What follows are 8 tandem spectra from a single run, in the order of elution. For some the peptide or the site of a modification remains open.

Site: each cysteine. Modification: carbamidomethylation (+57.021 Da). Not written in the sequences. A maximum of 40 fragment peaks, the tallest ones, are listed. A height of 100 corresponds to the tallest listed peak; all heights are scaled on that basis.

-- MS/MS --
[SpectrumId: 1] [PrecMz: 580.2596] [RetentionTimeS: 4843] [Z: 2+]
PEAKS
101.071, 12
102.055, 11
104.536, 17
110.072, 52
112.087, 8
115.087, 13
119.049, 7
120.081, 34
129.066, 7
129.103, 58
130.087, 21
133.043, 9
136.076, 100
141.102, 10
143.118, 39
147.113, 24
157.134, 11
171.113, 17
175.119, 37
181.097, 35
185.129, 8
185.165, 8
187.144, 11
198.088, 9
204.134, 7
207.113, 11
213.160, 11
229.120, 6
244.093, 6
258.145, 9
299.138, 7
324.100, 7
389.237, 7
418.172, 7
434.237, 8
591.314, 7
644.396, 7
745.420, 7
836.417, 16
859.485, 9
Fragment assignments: y1+ = 147.113, y3+ = 389.237, y5+ = 591.314, y8+ = 836.417, b2+ = 324.100, y1-H2O+ = 129.103, y1-NH3+ = 130.087, y2-H2O+ = 258.145, immonium E = 102.055, immonium C(cam) = 133.043, immonium Y = 136.076
Candidate: YCSASAMLEK, probability 0.90

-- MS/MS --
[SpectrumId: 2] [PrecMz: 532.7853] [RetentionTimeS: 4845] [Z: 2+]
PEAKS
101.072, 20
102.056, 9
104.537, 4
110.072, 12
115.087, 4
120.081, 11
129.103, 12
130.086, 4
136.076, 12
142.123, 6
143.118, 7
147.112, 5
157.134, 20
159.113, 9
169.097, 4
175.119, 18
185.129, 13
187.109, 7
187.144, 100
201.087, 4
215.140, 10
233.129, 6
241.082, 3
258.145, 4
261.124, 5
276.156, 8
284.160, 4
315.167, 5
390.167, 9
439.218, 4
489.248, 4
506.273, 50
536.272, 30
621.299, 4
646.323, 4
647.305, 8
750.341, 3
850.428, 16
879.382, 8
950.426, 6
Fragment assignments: y1+ = 147.112, y2+ = 276.156, y3+ = 439.218, y4+ = 536.272, y7+ = 850.428, b2+ = 215.140, y1-H2O+ = 129.103, y1-NH3+ = 130.086, y2-H2O+ = 258.145, y5-H2O+ = 646.323, y5-NH3+ = 647.305, b3-H2O+ = 284.160, a2+ = 187.144, int SV-CO = 159.113, int SV-H2O = 169.097, int SV = 187.109, int PY-CO = 233.129, int PY = 261.124, int SVQ = 315.167, int PYE = 390.167, immonium Q = 101.072, immonium E = 102.056, immonium Y = 136.076
Candidate: TISVQPYEK, probability 0.99

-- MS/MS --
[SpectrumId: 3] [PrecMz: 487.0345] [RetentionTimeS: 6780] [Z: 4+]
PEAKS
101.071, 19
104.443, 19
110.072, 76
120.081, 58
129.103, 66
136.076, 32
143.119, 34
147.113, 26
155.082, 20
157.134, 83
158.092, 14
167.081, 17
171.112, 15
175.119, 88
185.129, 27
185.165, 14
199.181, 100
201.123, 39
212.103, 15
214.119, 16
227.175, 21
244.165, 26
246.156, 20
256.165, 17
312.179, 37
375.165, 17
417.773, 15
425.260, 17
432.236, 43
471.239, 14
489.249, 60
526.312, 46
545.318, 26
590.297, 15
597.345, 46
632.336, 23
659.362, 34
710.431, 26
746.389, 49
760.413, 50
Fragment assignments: y1+ = 175.119, y2+ = 312.179, y3+ = 425.260, y4+ = 526.312, y5+ = 597.345, y6+ = 710.431, b2+ = 185.129, b3+ = 256.165, b17+++ = 545.318, y1-NH3+ = 158.092, a2+ = 157.134, int PGG = 212.103, int PGGY = 375.165, immonium H = 110.072, immonium Y = 136.076
Candidate: ALAAHGLKPGGYVLATIHR, probability 0.90

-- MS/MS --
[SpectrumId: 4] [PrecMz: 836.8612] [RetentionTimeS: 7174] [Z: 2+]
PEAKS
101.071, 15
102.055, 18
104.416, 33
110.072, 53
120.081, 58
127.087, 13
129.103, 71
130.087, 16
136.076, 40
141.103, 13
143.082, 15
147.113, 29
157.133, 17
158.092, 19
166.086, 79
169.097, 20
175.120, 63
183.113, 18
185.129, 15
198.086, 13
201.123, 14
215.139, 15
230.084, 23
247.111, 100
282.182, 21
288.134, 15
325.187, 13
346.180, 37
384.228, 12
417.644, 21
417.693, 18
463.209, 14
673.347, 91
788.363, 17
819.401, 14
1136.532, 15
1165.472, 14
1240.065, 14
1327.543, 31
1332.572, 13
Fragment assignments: y1+ = 175.120, y3+ = 463.209, y5+ = 673.347, y10+ = 1327.543, b2+ = 247.111, b3+ = 346.180, y1-NH3+ = 158.092, b2-CH4SO+ = 183.113, b3-CH4SO+ = 282.182, immonium Q = 101.071, immonium Y = 136.076
Candidate: VM[Oxidation]VYCTDDPIQCR, probability 0.99

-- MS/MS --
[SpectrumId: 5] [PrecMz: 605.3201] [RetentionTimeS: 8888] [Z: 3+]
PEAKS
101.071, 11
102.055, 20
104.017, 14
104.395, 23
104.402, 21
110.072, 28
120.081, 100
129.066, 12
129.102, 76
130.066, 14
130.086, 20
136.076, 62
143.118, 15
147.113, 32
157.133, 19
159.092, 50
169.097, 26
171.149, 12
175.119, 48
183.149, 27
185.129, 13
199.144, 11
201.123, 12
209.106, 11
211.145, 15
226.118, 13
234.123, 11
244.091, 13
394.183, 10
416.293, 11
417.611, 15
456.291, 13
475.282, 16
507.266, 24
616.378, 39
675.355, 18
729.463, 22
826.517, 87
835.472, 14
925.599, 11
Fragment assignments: y1+ = 175.119, y5+ = 616.378, y6+ = 729.463, y7+ = 826.517, immonium Q = 101.071, immonium E = 102.055, immonium W = 159.092
Candidate: WTDQADTAVPLAELKR, probability 0.90

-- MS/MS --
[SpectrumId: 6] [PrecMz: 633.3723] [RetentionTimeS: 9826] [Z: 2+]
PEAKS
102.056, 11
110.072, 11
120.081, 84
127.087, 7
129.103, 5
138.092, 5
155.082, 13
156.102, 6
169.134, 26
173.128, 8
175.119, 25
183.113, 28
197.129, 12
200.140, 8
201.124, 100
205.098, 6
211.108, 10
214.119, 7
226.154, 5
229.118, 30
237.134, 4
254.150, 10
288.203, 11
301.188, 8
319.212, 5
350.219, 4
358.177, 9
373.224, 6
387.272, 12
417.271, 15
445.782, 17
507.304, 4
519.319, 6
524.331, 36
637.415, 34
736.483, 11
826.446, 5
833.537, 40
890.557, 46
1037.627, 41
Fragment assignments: y1+ = 175.119, y2+ = 288.203, y3+ = 387.272, y4+ = 524.331, y5+ = 637.415, y5++ = 319.212, y6+ = 736.483, y7+ = 833.537, y7++ = 417.271, y8+ = 890.557, y8++ = 445.782, y9+ = 1037.627, y9++ = 519.319, b2+ = 229.118, y4-NH3+ = 507.304, b2-H2O+ = 211.108, b3-H2O+ = 358.177, a1+ = 102.056, a2+ = 201.124, int GP-CO = 127.087, int GP = 155.082, int PV-CO = 169.134, int PV = 197.129, int FG = 205.098, int HV = 237.134, int GPV = 254.150, int VLH = 350.219, immonium H = 110.072, immonium F = 120.081
Candidate: EVFGPVLHVLR, probability 0.99

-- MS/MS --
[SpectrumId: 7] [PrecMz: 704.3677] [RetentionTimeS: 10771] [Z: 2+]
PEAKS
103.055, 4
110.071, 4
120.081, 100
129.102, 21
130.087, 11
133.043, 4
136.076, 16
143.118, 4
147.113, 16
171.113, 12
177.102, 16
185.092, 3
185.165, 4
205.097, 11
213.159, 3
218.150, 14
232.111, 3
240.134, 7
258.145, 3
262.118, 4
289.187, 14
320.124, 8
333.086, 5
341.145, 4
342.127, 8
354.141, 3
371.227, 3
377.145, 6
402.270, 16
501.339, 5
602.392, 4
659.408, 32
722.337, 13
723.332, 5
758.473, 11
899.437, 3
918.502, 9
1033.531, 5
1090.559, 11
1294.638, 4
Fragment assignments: y1+ = 147.113, y2+ = 218.150, y3+ = 289.187, y4+ = 402.270, y5+ = 501.339, y6+ = 602.392, y7+ = 659.408, y8+ = 758.473, y9+ = 918.502, y10+ = 1033.531, y11+ = 1090.559, y13+ = 1294.638, b2+ = 171.113, y1-H2O+ = 129.102, y1-NH3+ = 130.087, y8-NH3++ = 371.227, a2+ = 143.118, int GF-CO = 177.102, int VL-CO = 185.165, int GF = 205.097, int VL = 213.159, int VGT-H2O = 240.134, int VGT = 258.145, int GFG = 262.118, int FGD = 320.124, int GDC = 333.086, int GFGD = 377.145, immonium F = 120.081, immonium C(cam) = 133.043
Candidate: IGFGDCVGTVLAAK, probability 0.99

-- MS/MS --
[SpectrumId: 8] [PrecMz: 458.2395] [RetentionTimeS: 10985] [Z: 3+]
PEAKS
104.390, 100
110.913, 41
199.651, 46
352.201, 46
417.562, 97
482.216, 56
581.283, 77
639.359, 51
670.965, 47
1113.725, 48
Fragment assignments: y3+ = 482.216, y4+ = 581.283
Candidate: HDVVIDIVCFR, probability 0.30 or HDVVLDIVCFR, probability 0.30
Leucine and isoleucine cannot be told apart here.

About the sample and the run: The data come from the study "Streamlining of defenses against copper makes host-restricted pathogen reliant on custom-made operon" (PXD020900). The sample originates from Bordetella bronchiseptica. Experimental condition: material: cells; medium: Stainer-Scholte medium. The digest was prepared with trypsin. The instrument used was Q Exactive.